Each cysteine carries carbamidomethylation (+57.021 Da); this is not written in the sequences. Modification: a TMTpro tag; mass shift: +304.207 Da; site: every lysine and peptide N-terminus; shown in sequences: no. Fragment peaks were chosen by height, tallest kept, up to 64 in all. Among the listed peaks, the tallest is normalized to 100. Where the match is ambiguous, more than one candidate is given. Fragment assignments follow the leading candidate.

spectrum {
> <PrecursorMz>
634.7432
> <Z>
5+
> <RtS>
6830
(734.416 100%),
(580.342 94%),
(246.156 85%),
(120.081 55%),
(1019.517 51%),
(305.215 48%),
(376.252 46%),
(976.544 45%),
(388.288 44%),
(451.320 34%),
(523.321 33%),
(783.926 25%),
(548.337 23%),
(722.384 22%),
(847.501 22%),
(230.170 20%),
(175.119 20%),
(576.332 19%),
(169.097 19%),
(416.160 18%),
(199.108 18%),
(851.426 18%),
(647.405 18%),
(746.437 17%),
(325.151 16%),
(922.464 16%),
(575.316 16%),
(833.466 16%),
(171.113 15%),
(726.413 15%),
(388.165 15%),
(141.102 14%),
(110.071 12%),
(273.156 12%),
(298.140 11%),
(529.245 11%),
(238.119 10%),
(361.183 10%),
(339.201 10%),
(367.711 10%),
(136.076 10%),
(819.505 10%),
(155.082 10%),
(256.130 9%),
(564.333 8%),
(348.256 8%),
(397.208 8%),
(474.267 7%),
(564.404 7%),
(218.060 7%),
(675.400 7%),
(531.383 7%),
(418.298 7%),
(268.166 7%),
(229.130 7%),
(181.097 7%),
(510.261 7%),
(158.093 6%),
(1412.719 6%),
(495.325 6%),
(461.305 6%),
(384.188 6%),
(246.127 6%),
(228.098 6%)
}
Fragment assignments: {"y1+": 175.119, "y2+": 246.156, "y3+": 361.183, "y3++": 181.097, "y4+": 474.267, "y5+": 575.316, "y6+": 722.384, "y7+": 851.426, "y8+": 922.464, "y9+": 1019.517, "y9++": 510.261, "y10++": 726.413, "y11++": 783.926, "y12++": 833.466, "b1+": 376.252, "b2+": 523.321, "b3+": 580.342, "b5+": 734.416, "b6+": 847.501, "b7+": 976.544, "y1-NH3+": 158.093, "y2-NH3+": 229.130, "a1+": 348.256, "a2+": 495.325, "a6+": 819.505, "int(PA-CO)": 141.102, "int(GP)": 155.082, "int(PA)": 169.097, "int(GL)": 171.113, "int(PT)": 199.108, "int(GC)": 218.060, "int(PTG-H2O)": 238.119, "int(PTG)": 256.130, "int(PGL)": 268.166, "int(PAE)": 298.140, "int(PGLE)": 397.208, "int(PTGC)": 416.160, "int(PTGCI)": 529.245, "int(DK)": 548.337, "int(VDK)": 647.405, "F immonium": 120.081, "whole tag": 305.215}
Interpretation: AFGPGLEPTGCIVDKPAEFTIDAR (confident)
Chemical formula: C130[13C]14H227N31[15N]4O42S
Theoretical neutral mass: 3168.6775 Da
Explained intensity: 78%
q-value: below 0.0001
Species: Homo sapiens
Precursor neutral mass: 3168.680 Da

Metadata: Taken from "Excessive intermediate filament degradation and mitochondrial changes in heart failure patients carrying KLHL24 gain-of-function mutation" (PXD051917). Origin (species): Homo sapiens. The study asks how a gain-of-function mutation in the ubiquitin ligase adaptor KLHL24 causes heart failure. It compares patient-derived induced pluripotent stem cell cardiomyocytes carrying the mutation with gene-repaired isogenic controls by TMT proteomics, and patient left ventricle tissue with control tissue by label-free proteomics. Cleavage enzyme: trypsin. The peptide ions were fragmented by HCD; the mass spectrometer was Orbitrap Exploris 480.